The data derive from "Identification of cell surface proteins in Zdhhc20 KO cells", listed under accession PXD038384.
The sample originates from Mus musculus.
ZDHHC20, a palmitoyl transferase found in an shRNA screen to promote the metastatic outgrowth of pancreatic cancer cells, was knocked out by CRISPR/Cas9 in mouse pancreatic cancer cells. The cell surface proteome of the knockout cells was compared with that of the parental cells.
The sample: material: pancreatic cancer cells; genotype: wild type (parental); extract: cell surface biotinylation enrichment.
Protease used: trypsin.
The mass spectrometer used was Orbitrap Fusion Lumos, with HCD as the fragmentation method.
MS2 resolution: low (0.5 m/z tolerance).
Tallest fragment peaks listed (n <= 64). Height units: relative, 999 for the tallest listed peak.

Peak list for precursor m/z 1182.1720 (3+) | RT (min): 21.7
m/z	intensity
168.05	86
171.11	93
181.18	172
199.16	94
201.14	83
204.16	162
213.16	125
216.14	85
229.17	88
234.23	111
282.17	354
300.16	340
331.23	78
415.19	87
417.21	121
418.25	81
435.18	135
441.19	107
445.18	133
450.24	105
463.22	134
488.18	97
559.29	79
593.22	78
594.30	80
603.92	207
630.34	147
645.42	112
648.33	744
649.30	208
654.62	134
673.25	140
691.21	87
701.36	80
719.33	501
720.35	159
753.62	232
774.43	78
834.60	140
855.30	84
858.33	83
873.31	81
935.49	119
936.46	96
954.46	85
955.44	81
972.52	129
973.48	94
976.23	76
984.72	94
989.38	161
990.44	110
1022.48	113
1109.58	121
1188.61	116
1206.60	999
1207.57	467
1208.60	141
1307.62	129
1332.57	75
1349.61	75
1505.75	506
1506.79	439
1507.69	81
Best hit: TNDSTEQNVSDGTPMPDSYPTTPSSTDAPTSESK
How sure: confident, 99%
Runners-up: none
Modified residues: none
Elemental formula: C143H222N38O65S
Calculated mass: 3543.4955 Da
Error: -0.4 ppm
Intensity explained: 62%
Backbone bonds with an ion: 14 of 33
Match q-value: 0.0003
Protein match: E3 ubiquitin-protein ligase HUWE1 (Huwe1, Q7TMY8)
Taxon: Mus musculus
Peak assignments:
b2-NH3 199.16
b2 216.14
y2 234.23
b3 331.23
y4 450.24
y12^2 603.92
y6-H2O or b6-H2O 630.34
y6 or b6 648.33
y13^2 654.62
y7-H2O 701.36
y7 719.33
y7 13C 720.35
y15^2 753.62
b8-NH3 873.31
y9 935.49
b9-NH3 972.52
b9-NH3 13C 973.48
y19-NH3^2 976.23
y19^2 984.72
b9 989.38
b9 13C 990.44
y10 1022.48
y11 1109.58
y12-H2O 1188.61
y12 1206.60
y12 13C 1207.57
y13 1307.62
b13-NH3 1332.57
b13 1349.61
y15 1505.75
y15 13C 1506.79